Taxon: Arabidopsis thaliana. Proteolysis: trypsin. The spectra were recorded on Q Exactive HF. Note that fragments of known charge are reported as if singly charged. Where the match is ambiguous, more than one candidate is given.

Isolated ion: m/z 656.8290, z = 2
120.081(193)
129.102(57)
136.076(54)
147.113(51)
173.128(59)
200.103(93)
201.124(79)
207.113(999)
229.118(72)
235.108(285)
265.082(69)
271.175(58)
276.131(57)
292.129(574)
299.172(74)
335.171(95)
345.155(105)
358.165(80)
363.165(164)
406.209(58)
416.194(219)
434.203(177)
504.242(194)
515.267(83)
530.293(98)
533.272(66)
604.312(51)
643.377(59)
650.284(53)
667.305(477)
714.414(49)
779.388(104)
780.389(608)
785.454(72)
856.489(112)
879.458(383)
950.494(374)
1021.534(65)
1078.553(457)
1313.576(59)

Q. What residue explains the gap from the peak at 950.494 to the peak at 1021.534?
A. The match is alanine (A): gap 71.040, residue mass 71.037.

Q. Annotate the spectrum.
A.
m/z 147.113: y1
m/z 504.242: y4
m/z 667.305: y5
m/z 780.389: y6
m/z 879.458: y7
m/z 950.494: y8
m/z 1021.534: y9
m/z 1078.553: y10
m/z 235.108: b2
m/z 292.129: b3
m/z 363.165: b4
m/z 434.203: b5
m/z 533.272: b6
m/z 129.102: y1-H2O
m/z 650.284: y5-NH3
m/z 604.312: y11-H2O^2
m/z 345.155: b4-H2O
m/z 416.194: b5-H2O
m/z 207.113: a2
m/z 335.171: a4
m/z 406.209: a5
m/z 200.103: GAA internal
m/z 299.172: GAAV internal
m/z 120.081: immonium F
m/z 136.076: immonium Y

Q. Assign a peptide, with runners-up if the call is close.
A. SFGAAVIYNNEK - 99%

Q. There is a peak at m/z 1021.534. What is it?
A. m/z 1021.534 corresponds to y9, i.e. the last 9 residues (AAVIYNNEK), charge 1+.

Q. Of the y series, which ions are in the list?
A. y1, y4, y5, y6, y7, y8, y9 and y10.

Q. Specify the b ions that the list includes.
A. b2, b3, b4, b5 and b6.